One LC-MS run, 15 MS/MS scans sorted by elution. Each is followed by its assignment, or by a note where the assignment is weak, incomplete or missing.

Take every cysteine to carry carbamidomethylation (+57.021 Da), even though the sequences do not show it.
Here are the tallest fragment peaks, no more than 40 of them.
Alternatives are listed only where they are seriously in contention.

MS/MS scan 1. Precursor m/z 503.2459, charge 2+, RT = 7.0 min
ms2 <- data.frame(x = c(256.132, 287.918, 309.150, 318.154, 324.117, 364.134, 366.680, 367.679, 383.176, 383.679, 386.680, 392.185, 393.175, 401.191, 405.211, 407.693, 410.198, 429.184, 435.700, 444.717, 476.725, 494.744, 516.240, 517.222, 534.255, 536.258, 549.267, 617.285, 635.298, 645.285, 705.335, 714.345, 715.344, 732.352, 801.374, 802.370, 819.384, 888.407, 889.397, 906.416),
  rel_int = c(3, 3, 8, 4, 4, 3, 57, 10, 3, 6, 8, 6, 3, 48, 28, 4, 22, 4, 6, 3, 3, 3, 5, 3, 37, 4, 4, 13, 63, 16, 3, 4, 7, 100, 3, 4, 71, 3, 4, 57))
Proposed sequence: VSSPTETER, probability 99%
PTMs: none
Formula: C40H68N12O18
Order not shown by the fragments: T7-R9
Explained peaks: b3-H2O at 256.132, y5-H2O++ at 309.150, y5++ at 318.154, y6++ at 366.680, y7-H2O++ at 401.191, y3 at 405.211, y7++ at 410.198, y4-H2O at 516.240, y4-NH3 at 517.222, y4 at 534.255, y5-H2O at 617.285, y5 at 635.298, y6-H2O at 714.345, y6 at 732.352, y7-H2O at 801.374, y7 at 819.384, y8-H2O at 888.407, y8-NH3 at 889.397, y8 at 906.416

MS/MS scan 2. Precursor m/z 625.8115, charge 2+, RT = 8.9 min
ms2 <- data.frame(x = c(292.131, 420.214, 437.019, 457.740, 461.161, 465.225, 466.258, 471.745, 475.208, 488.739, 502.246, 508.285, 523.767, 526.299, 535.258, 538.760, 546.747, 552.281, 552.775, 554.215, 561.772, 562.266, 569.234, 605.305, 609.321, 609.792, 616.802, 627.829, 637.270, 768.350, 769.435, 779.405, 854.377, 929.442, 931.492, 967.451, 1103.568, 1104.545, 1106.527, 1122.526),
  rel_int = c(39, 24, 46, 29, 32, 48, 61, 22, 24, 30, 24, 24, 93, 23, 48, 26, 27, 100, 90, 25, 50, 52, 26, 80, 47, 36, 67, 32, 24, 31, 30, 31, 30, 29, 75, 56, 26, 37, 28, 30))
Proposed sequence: FGDYNKELHK, probability 99%
PTMs: none
Formula: C57H83N15O17
Order not shown by the fragments: Y4-K6, H9-K10
Explained peaks: a3 at 292.131, y7-NH3++ at 457.740, y7++ at 466.258, y4-H2O at 508.285, y8++ at 523.767, y4 at 526.299, y9++ at 552.281, precursor-H2O++ at 616.802, b7 at 854.377, y7 at 931.492, b8 at 967.451, y9 at 1103.568

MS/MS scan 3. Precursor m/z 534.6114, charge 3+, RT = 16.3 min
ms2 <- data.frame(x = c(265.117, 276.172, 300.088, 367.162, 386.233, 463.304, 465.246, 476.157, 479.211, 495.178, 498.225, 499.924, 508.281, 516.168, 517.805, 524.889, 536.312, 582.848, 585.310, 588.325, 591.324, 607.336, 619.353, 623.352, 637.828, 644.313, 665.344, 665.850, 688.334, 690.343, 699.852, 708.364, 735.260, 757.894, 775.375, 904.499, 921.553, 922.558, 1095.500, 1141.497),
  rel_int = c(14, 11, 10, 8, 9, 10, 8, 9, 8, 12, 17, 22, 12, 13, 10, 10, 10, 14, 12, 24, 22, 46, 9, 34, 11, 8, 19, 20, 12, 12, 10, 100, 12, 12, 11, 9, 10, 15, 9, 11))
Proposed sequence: SVSDYEGKLSNFKK, probability 90%
PTMs: none
Formula: C71H112N18O24
Order not shown by the fragments: S3-D4, Y5-E6, G7-L9, N11-K14
Explained peaks: y4 at 536.312, y10++ at 607.336, y5 at 623.352, y12-NH3++ at 699.852, y12++ at 708.364, y13++ at 757.894, y8 at 921.553

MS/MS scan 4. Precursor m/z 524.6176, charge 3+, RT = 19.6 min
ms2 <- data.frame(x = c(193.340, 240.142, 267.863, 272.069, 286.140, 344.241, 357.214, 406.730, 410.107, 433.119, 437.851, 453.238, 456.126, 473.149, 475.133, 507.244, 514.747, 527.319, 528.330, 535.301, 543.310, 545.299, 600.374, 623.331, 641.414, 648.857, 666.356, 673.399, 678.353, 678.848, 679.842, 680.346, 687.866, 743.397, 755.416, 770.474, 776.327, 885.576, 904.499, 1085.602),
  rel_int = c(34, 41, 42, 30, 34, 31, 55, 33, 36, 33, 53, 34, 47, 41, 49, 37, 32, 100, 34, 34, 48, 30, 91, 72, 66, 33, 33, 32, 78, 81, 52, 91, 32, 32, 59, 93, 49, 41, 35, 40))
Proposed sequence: VVQCSDLGLEKVPK, probability 90%
PTMs: only the fixed ones
Formula: C68H118N18O22S
Order not shown by the fragments: V1-Q3, S5-L7, G8-L9, E10-K14
Explained peaks: DLG internal at 286.140, EKV internal at 357.214, y10++ at 543.310, y5 at 600.374, y11++ at 623.331, y12-H2O++ at 678.353, y12-NH3++ at 678.848, y7 at 770.474, y10 at 1085.602

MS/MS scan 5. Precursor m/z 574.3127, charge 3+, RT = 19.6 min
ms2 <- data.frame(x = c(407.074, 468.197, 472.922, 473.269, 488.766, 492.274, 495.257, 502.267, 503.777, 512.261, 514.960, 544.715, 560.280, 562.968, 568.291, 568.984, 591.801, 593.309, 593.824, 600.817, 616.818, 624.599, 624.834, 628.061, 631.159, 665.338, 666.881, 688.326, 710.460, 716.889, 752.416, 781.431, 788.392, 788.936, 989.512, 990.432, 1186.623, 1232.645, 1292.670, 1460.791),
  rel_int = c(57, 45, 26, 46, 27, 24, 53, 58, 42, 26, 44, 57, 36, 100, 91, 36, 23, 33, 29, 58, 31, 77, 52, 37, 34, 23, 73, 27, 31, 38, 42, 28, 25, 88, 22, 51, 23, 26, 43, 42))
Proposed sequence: GSSLKIEERAEFLNK, probability 90%
PTMs: none
Formula: C75H125N21O25
Order not shown by the fragments: G1-S2, S3-K5, E8-E11, F12-L13, N14-K15
Explained peaks: b5 at 473.269, y8-NH3++ at 495.257, y8++ at 503.777, y9++ at 568.291, b11-H2O++ at 591.801, b11++ at 600.817, y10++ at 624.834, b12-H2O++ at 665.338, y13++ at 788.936, y8-NH3 at 989.512, b13 at 1460.791

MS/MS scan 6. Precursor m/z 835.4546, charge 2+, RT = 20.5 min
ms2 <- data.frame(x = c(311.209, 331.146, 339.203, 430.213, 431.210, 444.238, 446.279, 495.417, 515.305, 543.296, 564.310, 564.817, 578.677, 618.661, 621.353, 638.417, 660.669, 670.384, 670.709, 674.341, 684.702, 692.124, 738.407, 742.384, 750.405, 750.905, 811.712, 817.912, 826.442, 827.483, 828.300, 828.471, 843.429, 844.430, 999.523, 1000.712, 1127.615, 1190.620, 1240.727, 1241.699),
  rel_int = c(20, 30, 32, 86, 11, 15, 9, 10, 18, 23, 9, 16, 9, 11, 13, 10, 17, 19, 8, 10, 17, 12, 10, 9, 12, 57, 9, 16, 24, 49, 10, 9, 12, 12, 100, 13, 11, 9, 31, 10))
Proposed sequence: AVCVLKGDGPVQGTIR, probability 90%
PTMs: only the fixed ones
Formula: C71H124N22O22S
Species: Ovis aries
Order not shown by the fragments: A1-V2, G7-D8, G9-Q12, G13-R16
Explained peaks: b3 at 331.146, b4 at 430.213, y4 at 446.279, a5 at 515.305, b5 at 543.296, y11++ at 564.310, y13++ at 670.384, y14++ at 750.405, precursor-H2O++ at 826.442, y8 at 827.483, b8 at 843.429, b8 isotope at 844.430, y10 at 999.523, y11 at 1127.615

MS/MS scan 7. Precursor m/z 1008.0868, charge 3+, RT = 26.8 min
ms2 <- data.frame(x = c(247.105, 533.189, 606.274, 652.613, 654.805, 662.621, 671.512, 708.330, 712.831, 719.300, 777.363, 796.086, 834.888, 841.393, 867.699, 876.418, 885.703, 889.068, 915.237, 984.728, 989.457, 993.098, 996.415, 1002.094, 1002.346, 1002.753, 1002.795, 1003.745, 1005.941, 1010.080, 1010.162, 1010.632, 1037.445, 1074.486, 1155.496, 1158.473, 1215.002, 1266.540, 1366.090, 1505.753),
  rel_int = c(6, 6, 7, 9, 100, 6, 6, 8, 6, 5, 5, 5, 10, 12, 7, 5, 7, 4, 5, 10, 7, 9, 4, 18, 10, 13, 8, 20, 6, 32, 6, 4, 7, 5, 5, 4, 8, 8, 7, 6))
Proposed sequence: EYEATLEDCCAKEDPHACYATVFDK, probability 90%
PTMs: only the fixed ones
Formula: C128H188N32O47S3
Order not shown by the fragments: E1-E3, A4-T5, E7-C10, A11-D14, A17-K25
Explained peaks: y10++ at 606.274, y11++ at 654.805, y22+++ at 867.699, y15++ at 876.418, precursor-H2O+++ at 1002.094, y9 at 1074.486, y19++ at 1158.473, y20++ at 1215.002

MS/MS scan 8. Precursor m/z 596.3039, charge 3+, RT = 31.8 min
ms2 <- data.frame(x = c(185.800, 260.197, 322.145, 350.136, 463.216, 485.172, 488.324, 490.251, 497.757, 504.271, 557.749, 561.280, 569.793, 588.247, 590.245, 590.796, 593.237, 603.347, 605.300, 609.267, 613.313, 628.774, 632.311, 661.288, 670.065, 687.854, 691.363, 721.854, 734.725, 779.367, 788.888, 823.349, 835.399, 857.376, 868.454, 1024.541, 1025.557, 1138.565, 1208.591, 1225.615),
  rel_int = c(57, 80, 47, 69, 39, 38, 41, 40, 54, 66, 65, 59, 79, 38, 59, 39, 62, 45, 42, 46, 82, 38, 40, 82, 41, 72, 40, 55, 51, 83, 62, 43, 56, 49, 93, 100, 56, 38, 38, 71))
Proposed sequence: VLDSFSNGVQHLDDLK, probability 90%
PTMs: none
Formula: C78H123N21O27
Order not shown by the fragments: V1-F5, G8-V9, Q10-L12, L15-K16
Explained peaks: y2 at 260.197, DSF internal at 350.136, LDSF internal at 463.216, y4 at 490.251, y10-NH3++ at 561.280, y10++ at 569.793, y11++ at 613.313, y13-NH3++ at 721.854, y14-NH3++ at 779.367, y7 at 868.454, y9 at 1024.541, y11-NH3 at 1208.591, y11 at 1225.615

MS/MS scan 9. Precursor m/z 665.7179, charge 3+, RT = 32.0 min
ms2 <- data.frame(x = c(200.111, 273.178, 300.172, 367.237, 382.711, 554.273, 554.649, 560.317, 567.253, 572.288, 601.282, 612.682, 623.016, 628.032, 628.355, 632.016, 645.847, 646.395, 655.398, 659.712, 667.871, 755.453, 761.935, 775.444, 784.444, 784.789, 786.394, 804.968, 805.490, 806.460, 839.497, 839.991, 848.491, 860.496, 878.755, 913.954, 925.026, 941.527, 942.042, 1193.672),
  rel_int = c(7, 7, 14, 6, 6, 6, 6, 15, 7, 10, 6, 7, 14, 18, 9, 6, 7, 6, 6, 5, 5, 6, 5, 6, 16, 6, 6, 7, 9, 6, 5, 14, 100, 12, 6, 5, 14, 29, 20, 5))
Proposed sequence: LWSTSLRPELVRPALEK, probability 90%
PTMs: none
Formula: C91H151N25O25
Order not shown by the fragments: L1-W2, T4-P8, E9-L15
Explained peaks: b2 at 300.172, precursor-H2O+++ at 659.712, y14++ at 804.968, y15-H2O++ at 839.497, y15-NH3++ at 839.991, y15++ at 848.491, b15++ at 860.496, b16++ at 925.026, b8 at 941.527

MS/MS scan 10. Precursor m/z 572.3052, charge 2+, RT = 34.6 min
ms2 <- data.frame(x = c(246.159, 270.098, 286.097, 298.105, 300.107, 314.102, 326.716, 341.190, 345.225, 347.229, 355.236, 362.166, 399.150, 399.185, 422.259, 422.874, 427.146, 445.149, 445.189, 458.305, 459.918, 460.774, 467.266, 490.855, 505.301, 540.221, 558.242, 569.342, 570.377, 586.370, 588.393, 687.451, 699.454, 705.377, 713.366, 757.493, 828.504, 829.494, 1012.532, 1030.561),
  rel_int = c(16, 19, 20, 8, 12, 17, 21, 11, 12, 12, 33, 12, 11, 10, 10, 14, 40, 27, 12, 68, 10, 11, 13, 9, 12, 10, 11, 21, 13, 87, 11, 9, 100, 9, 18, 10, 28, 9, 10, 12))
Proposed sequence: (+42.01)-ADSELQLVAR, probability 99%
PTMs: acetylation on the N-terminus
Formula: C48H82N14O18
Species: Ovis aries
Order not shown by the fragments: D2-S3, A9-R10
Explained peaks: y2 at 246.159, b3-H2O at 298.105, y3 at 345.225, LQL internal at 355.236, b4-H2O at 427.146, b4 at 445.149, y4 at 458.305, b5-H2O at 540.221, b5 at 558.242, y5-NH3 at 569.342, y5 at 586.370, y6 at 699.454, y7 at 828.504, y9-H2O at 1012.532, y9 at 1030.561

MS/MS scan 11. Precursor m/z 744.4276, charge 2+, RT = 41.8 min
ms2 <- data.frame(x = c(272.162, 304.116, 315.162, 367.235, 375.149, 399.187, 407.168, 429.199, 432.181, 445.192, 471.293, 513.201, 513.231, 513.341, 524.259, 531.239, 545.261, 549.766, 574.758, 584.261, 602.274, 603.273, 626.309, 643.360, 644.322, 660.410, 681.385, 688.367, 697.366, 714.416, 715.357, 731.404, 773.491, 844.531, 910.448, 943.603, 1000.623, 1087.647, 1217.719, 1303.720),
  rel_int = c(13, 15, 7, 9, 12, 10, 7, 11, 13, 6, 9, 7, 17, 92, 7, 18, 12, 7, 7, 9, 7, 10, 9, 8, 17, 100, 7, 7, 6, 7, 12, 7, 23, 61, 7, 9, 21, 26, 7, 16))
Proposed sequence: AISESGVAIFPGLVK, probability 99%
PTMs: none
Formula: C69H114N16O20
Order not shown by the fragments: A1-I2, P11-K15
Explained peaks: b3 at 272.162, SES internal at 304.116, PGLV internal at 367.235, y5 at 513.341, b6 at 545.261, b7-H2O at 626.309, y13-H2O++ at 643.360, b7 at 644.322, y6 at 660.410, b8 at 715.357, y7 at 773.491, y8 at 844.531, y9 at 943.603, y10 at 1000.623, y11 at 1087.647, y13 at 1303.720

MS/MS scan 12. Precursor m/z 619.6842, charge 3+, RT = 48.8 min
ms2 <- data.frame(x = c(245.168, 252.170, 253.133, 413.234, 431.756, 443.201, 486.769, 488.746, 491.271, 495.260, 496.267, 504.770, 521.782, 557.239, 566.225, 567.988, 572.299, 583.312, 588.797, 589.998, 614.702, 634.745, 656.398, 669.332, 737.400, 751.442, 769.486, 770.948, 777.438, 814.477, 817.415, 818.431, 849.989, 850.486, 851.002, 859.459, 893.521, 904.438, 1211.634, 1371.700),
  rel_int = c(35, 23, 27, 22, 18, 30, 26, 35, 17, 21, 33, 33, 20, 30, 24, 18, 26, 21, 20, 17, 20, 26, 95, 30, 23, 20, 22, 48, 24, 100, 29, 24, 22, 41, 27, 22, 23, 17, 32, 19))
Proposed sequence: SAISLLAAEEEINQLKK, probability 60%
Explained peaks: b7 at 656.398, y15++ at 849.989, y15++ isotope at 850.486

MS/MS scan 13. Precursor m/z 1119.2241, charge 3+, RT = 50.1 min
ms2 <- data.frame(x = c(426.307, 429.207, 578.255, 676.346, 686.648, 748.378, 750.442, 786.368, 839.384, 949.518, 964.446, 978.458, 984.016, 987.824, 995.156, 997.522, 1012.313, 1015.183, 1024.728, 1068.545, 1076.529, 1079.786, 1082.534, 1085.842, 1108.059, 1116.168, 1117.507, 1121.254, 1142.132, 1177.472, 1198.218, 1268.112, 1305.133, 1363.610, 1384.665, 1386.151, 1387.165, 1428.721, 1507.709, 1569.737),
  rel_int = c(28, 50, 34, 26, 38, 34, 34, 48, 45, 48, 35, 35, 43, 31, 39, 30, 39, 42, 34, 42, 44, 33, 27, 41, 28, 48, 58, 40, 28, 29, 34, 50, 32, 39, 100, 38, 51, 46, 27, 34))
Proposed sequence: LLVVYPWTQRFFEHFGDLSSADAVMNNAK, probability 60%
Explained peaks: y4-NH3 at 429.207, y6 at 676.346, b17++ at 1068.545, b22++ at 1305.133, y24++ at 1384.665, b27++ at 1569.737

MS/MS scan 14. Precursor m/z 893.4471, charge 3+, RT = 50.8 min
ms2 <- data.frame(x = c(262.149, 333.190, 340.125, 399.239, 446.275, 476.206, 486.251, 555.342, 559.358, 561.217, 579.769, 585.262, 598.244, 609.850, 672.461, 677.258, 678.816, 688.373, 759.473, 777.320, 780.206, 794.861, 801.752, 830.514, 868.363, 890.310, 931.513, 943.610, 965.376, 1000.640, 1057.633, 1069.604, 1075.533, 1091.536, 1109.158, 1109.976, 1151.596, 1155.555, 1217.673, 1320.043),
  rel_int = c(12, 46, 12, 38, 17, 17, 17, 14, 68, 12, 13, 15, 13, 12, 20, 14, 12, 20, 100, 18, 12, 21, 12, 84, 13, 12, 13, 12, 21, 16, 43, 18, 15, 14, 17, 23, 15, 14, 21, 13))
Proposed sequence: VLWVGDCELTNSSCGGLASLLLASR, probability 90%
PTMs: only the fixed ones
Formula: C114H188N32O38S2
Order not shown by the fragments: V1-W3, V4-S13, S19-L20, S24-R25
Explained peaks: y2 at 262.149, y3 at 333.190, b3 at 399.239, y4 at 446.275, y5 at 559.358, y7 at 759.473, y8 at 830.514, y9 at 943.610, y11 at 1057.633, b10-H2O at 1155.555, y12 at 1217.673

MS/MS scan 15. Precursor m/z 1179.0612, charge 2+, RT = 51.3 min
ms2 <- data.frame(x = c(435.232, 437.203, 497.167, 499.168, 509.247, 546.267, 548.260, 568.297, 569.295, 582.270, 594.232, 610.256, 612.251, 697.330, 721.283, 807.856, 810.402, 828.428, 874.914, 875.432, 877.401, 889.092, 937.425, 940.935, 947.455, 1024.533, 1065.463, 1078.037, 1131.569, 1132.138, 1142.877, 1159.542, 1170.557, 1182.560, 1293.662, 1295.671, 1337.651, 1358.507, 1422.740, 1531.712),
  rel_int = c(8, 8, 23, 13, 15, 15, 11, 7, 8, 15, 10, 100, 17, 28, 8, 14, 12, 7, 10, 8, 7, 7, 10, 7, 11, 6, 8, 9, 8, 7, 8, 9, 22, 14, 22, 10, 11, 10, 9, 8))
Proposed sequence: SDFM(+15.99)LPDLELPSWLSTGNYR, probability 90%
PTMs: oxidation on M4
Formula: C106H157N25O34S
Order not shown by the fragments: S1-D2, F3-M4, P6-E9, L10-W13, S15-T16, G17-R20
Explained peaks: b4 at 497.167, y4 at 509.247, PDLEL internal at 568.297, b5 at 610.256, y6 at 697.330, y7 at 810.402, y18++ at 1078.037, b10-H2O at 1159.542, precursor-NH3++ at 1170.557, y11 at 1293.662

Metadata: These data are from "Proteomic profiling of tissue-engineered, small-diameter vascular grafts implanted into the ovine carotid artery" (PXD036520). Sample organism: Ovis aries. The proteins underwent trypsin digestion. Data were collected on timsTOF Pro.